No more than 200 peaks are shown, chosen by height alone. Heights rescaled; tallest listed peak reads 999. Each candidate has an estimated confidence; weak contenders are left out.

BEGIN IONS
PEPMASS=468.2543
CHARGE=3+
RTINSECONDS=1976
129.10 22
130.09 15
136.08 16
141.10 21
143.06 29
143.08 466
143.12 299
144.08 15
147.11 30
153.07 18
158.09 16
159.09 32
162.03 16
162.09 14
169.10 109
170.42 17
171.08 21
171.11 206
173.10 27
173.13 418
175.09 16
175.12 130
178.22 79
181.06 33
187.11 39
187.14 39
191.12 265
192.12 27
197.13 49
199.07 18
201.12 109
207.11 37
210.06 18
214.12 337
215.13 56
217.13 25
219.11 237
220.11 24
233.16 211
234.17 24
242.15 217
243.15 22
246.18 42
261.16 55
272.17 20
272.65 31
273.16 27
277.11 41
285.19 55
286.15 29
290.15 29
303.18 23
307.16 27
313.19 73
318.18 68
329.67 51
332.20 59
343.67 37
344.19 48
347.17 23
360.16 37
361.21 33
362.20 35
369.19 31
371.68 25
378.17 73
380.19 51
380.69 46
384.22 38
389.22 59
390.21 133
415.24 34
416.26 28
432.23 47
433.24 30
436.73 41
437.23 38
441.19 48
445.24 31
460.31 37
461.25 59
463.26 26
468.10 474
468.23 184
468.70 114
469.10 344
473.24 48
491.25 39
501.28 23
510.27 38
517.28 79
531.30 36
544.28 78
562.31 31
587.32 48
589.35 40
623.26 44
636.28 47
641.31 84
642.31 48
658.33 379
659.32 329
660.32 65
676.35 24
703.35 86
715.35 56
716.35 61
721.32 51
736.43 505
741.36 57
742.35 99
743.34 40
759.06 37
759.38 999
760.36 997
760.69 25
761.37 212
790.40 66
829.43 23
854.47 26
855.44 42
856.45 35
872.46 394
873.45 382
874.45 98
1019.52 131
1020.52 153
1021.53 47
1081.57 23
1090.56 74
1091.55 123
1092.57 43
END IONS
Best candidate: AAAVAFITNT(-18.01)ASQR, 90%
Modified residues: dehydration on T10
Monoisotopic mass: 1401.7365 Da
Bond coverage: 12 of 13
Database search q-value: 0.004
Residues the ladder does not order: none
Fragment annotation:
* 143.08 = b2+
* 144.08 = b2+ isotope
* 158.09 = y1-NH3+
* 175.12 = y1+
* 214.12 = b3+
* 242.15 = AAV internal
* 243.15 = AAV internal isotope
* 272.65 = y5++
* 285.19 = a4+
* 286.15 = y2-NH3+
* 303.18 = y2+
* 313.19 = b4+
* 318.18 = VAF internal
* 329.67 = y6++
* 332.20 = AFI internal
* 371.68 = y7-NH3++
* 380.19 = y7++
* 380.69 = y7++ isotope
* 384.22 = b5+
* 389.22 = AVAF internal
* 390.21 = y3+
* 433.24 = AFIT internal
* 436.73 = y8++
* 437.23 = y8++ isotope
* 461.25 = y4+
* 510.27 = y9++
* 531.30 = b6+
* 544.28 = y5+
* 641.31 = y6-NH3+
* 642.31 = y6-NH3+ isotope
* 658.33 = y6+
* 741.36 = y7-H2O+
* 742.35 = y7-NH3+
* 759.38 = y7+
* 855.44 = y8-NH3+
* 872.46 = y8+
* 1019.52 = y9+
* 1020.52 = y9+ isotope
* 1021.53 = y9+ 2nd isotope
* 1090.56 = y10+

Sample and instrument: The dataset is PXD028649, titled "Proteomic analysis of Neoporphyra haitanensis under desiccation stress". Organism of origin: Pyropia haitanensis. Experimental condition: material: thalli; treatment: desiccation to 5% relative water content. The peptides result from digestion with trypsin. MS instrument: Orbitrap Fusion Lumos | fragmentation: HCD.